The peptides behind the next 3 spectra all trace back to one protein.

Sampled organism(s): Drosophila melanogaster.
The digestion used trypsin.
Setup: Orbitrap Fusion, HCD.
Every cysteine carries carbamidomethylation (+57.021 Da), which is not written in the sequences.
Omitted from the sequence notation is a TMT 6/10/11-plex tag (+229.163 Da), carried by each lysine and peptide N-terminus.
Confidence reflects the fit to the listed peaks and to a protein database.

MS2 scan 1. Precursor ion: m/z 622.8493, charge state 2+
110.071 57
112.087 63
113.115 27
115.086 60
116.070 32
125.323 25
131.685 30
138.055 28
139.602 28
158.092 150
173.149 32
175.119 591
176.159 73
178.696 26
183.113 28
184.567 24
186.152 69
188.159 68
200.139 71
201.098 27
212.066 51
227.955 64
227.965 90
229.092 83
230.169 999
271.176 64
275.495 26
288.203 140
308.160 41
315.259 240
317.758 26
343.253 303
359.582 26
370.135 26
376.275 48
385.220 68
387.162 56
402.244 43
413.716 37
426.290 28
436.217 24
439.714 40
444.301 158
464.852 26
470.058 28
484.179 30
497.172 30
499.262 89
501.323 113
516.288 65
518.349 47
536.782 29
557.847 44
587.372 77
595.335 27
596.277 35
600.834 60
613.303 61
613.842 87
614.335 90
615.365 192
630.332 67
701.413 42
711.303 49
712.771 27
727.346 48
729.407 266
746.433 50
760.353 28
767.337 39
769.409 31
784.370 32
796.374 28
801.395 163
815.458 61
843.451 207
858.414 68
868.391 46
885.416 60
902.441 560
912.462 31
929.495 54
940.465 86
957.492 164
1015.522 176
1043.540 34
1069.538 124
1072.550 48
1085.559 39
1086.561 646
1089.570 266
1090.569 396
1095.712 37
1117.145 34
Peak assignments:
R-17 immonium	112.087
y(1)-17	158.092
y(1)	175.119
NN-28 internal	201.098
NN internal	229.092
whole tag	230.169
y(2)-17	271.176
y(2)	288.203
a(1)	315.259
b(1)	343.253
y(3)-17	385.220
TGNN internal	387.162
y(3)	402.244
b(2)-18	426.290
b(2)	444.301
y(4)-17	499.262
b(3)	501.323
y(4)	516.288
a(4)	587.372
y(5)-17	613.303
precursor-18(2+)	613.842
precursor-17(2+)	614.335
b(4)	615.365
y(5)	630.332
a(5)	701.413
y(6)-17	727.346
b(5)	729.407
y(7)-17	784.370
y(7)	801.395
a(6)	815.458
b(6)	843.451
y(8)-17	885.416
y(8)	902.441
a(7)	929.495
b(7)-17	940.465
b(7)	957.492
Candidate peptides:
1. ITGNNNNLR (confidence 0.99)

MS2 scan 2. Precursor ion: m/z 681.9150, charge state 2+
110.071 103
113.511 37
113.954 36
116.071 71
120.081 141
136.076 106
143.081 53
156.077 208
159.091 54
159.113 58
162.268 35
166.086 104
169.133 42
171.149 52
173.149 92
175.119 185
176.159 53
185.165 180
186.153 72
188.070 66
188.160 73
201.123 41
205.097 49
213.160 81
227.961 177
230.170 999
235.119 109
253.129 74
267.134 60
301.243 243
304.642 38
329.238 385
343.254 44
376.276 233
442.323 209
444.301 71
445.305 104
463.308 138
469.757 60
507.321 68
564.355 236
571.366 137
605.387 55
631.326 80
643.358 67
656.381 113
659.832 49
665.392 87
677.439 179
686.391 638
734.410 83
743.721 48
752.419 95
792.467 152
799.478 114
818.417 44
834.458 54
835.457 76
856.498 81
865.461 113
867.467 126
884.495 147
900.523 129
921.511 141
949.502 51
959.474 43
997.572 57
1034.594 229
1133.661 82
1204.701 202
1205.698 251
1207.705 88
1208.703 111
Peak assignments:
whole tag	230.170
a(1)	301.243
b(1)	329.238
y(1)	376.276
b(2)	442.323
y(2)	463.308
y(3)	564.355
b(3)	571.366
y(4)	677.439
b(4)	686.391
y(5)	792.467
b(5)	799.478
b(6)	900.523
y(6)	921.511
y(7)	1034.594
Candidate peptides:
1. VLEDITSK (confidence 0.99)

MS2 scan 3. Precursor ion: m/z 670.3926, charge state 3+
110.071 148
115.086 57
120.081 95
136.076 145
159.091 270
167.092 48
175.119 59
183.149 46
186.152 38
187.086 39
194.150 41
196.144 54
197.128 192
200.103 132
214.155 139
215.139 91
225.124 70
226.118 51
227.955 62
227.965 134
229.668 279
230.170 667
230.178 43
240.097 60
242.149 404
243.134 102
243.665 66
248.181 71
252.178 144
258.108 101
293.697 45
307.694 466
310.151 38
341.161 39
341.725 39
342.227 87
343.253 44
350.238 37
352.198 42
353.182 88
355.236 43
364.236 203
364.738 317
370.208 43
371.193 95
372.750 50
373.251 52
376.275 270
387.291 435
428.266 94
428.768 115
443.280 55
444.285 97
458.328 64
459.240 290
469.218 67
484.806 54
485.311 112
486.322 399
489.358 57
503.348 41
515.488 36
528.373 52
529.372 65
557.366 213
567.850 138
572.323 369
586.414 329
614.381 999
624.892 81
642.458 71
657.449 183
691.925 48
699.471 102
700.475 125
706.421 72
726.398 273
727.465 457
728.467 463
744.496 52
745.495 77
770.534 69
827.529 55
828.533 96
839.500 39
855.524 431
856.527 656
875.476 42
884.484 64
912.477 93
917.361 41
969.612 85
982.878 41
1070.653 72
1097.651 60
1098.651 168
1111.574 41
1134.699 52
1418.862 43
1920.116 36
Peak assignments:
W immonium	159.091
whole tag	230.170
y(1)	376.275
b(2)	459.240
y(2)	489.358
b(3)	572.323
y(3)	586.414
y(4)	657.449
b(5)	726.398
y(5)	770.534
a(6)	884.484
b(6)	912.477
b(8)	1111.574
Candidate peptides:
1. NDIPGWQAQLAPLK (confidence 0.99)

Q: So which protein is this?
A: Structural maintenance of chromosomes protein (glu, Q9U6I2).

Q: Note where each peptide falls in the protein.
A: ITGNNNNLR (951-959), NDIPGWQAQLAPLK (1044-1057), VLEDITSK (1124-1131).

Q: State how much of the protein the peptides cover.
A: 31 of 1409 amino acid residues (2%).